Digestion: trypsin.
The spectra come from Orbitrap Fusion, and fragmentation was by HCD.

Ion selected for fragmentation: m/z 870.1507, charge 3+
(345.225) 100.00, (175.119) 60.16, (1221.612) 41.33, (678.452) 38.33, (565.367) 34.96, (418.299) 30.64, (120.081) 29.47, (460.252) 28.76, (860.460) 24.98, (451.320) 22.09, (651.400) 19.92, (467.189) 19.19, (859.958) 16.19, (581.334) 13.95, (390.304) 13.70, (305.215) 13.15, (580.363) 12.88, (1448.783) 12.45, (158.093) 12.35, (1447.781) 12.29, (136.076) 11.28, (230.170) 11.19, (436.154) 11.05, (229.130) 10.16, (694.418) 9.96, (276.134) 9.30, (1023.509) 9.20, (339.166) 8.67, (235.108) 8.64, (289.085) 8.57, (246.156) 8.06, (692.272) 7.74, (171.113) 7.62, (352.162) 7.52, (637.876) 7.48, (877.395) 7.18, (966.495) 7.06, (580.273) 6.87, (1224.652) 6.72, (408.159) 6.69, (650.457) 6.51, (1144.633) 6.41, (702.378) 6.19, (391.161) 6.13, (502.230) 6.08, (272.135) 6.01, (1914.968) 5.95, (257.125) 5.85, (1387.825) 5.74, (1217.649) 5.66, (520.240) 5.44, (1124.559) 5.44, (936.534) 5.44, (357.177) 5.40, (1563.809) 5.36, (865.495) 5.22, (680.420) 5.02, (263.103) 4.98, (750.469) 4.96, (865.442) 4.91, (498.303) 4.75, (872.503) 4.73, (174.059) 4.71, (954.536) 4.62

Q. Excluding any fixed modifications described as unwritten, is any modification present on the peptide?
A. Yes, as follows: a TMTpro tag on the N-terminus.

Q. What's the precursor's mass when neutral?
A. 2607.430 Da, the result of (m/z minus 1.00728) times 3.

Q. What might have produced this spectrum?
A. [TMTpro]-LFIPDRDLIPTGTYIEDVAR - 99%

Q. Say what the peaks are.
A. 345.23 -> y3 | 175.12 -> y1 | 1221.61 -> y11 | 678.45 -> b3 | 565.37 -> b2 | 418.30 -> b1 | 120.08 -> imm. F | 460.25 -> y4 | 860.46 -> y15^2+ 13C | 859.96 -> y15^2+ | 581.33 -> b7^2+ | 390.30 -> a1 | 305.22 -> whole tag | 1448.78 -> y13 13C | 158.09 -> y1-NH3 | 1447.78 -> y13 | 136.08 -> imm. Y | 229.13 -> y2-NH3 | 694.42 -> b9^2+ | 1023.51 -> y9 | 246.16 -> y2 | 171.11 -> int. VA | 637.88 -> b8^2+ | 966.50 -> y8 | 650.46 -> a3 | 1144.63 -> b7-NH3 | 702.38 -> y6 | 272.14 -> int. DR | 1387.83 -> b9 | 520.24 -> int. PTGTY | 1124.56 -> y10 | 357.18 -> int. PTGT | 865.44 -> y7 | 498.30 -> int. RDLI | 872.50 -> b13^2+

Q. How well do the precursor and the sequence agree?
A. Calculated m/z 870.1484 implies an error of +2.7 ppm.